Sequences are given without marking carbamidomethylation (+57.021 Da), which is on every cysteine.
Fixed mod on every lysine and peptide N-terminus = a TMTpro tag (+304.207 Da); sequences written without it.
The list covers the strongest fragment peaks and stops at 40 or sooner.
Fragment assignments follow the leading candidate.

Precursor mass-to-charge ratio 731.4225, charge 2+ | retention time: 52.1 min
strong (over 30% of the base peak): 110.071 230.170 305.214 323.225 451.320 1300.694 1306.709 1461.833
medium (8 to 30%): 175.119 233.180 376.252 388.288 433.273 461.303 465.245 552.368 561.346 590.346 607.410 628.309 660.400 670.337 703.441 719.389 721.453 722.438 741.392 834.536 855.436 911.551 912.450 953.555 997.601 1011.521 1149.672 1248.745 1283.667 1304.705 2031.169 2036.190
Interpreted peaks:
- y1 +K, 451.320
- y3 +GV, 607.410
- y4 +N, 721.453
- y5 +L, 834.536
- y6 +Y, 997.601
- b1 +C, 465.245
- b2 +Y, 628.309
- b3 +L, 741.392
- b4 +N, 855.436
- b5 +G, 912.450
- b6 +V, 1011.521
- y4-18, 703.441
- prec, 1461.833
- intact tag, 305.214
Suggested sequence: CYLNGVK (0.99)
PTMs: only the fixed ones; Calculated mass: 1460.8307 Da; Mass error: -0.1 ppm; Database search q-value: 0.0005; From protein: Chloride channel protein (Clcn6, A6IU39); Protein's organism: Rattus norvegicus

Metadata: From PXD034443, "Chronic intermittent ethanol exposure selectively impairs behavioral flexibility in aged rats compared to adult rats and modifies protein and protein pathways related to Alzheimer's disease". Organism: Rattus norvegicus. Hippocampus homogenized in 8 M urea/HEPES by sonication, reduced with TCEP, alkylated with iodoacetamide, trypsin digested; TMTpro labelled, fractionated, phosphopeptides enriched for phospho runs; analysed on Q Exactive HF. Recorded for this sample: material: hippocampus; time: young adult (8 weeks old at start); tmt mix: ethanol gavage and water gavage rats; fraction: 13. Proteins were proteolysed with trypsin. Which instrument? Q Exactive HF.